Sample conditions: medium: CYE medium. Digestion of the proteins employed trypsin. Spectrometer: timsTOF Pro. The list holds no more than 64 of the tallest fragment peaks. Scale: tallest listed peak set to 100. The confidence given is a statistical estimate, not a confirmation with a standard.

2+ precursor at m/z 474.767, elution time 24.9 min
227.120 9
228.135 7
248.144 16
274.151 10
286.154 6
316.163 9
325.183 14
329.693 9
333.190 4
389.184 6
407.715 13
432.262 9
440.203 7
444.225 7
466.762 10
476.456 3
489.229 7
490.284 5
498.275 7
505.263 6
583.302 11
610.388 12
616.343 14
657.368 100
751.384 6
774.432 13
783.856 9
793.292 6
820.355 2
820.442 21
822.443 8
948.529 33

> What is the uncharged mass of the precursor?
Subtract 1.00728 from the m/z and multiply the result by 2: 947.519 Da.

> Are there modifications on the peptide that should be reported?
No modifications to list.

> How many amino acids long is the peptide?
It has 7 residues.

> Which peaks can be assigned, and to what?
QV internal at 228.135, b2-H2O at 274.151, VW internal at 286.154, y2-NH3 at 316.163, PQV internal at 325.183, y2 at 333.190, YPQ internal at 389.184, y3 at 432.262, b5 at 616.343, y5 at 657.368, y6 at 820.442, precursor at 948.529

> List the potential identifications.
KYPQVWK (0.95)